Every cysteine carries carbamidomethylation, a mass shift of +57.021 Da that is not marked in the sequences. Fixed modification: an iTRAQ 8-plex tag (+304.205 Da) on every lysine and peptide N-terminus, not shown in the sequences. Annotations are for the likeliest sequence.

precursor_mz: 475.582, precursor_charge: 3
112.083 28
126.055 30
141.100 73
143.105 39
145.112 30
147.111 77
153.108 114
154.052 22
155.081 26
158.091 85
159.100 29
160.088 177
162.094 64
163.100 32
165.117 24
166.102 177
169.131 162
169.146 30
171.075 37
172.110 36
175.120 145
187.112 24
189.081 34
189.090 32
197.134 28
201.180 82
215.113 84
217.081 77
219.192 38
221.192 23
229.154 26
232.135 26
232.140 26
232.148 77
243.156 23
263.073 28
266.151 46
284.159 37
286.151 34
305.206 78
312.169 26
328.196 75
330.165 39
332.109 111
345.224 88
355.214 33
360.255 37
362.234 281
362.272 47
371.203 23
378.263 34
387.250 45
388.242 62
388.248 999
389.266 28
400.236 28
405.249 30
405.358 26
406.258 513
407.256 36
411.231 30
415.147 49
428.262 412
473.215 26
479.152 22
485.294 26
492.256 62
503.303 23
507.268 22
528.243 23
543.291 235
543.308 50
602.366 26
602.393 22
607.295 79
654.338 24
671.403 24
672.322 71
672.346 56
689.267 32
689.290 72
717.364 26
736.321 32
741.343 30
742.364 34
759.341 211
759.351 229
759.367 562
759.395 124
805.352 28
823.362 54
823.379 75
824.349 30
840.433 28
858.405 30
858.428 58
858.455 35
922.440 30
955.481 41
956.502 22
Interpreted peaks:
* 158.091 = y1-17
* 175.120 = y1
* 215.113 = y2-17
* 232.140 = y2
* 328.196 = y3-17
* 345.224 = y3
* 378.263 = a1
* 406.258 = b1
* 428.262 = y4-64
* 485.294 = b2-18
* 492.256 = y4
* 503.303 = b2
* 543.291 = y5-64
* 602.393 = b3
* 607.295 = y5
* 671.403 = b4-18
* 736.321 = y6
* 759.367 = y7-64
* 805.352 = y7-18
* 823.362 = y7
* 858.428 = y8-64
* 922.440 = y8
* 955.481 = y9-64
Proposed peptides:
1. TPVSEDM[Oxidation]LGR, 99%
Formula: C52[13C]7H101N16[15N]O21S | Bond coverage: 9 of 9 | Measured neutral mass: 1423.724 Da

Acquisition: Organism of origin: Felis catus. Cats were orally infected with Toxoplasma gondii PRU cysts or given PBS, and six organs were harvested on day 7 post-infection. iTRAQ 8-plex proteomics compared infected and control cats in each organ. Proteolytic enzyme: trypsin. Instrument for these spectra: TripleTOF 5600.